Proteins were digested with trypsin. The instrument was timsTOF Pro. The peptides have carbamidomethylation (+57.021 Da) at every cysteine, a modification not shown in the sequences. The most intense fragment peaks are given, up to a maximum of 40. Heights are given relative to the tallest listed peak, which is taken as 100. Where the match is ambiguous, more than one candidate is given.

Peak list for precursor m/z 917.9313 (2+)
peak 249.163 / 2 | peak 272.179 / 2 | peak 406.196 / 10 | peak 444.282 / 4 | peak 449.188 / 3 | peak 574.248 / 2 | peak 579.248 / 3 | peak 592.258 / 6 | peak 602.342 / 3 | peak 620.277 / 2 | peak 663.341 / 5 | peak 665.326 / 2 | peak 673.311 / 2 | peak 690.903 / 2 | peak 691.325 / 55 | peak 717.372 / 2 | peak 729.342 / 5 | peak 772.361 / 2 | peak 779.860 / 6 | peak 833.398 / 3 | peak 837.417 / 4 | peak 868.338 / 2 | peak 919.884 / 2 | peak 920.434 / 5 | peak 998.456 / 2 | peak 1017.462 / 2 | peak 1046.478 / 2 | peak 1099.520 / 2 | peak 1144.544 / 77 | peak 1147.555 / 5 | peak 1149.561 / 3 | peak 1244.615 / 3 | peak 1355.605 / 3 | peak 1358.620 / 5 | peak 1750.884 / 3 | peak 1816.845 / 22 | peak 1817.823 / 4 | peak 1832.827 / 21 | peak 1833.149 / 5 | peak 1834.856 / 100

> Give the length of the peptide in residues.
17 amino acid residues.

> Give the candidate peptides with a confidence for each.
YLEADVPQSDN[Deamidated]GTPSIK
Probability: 98%

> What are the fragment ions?
1834.86 → prec+
1144.54 → y11+
691.33 → b6+
406.20 → b3+
592.26 → b5+
779.86 → y15++
1358.62 → y13+
444.28 → y4+
602.34 → y6+
574.25 → b5-H2O+
249.16 → a2+
717.37 → y7+
673.31 → b6-H2O+

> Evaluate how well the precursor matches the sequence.
Taking 917.9389 as the calculated m/z, the error equals -8.3 ppm.

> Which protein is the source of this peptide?
SWIRM-domain-containing protein (PDIGIT_LOCUS7167, A0A9W4XJQ0), residues 446 to 462.

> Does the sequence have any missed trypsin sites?
No missed cleavages.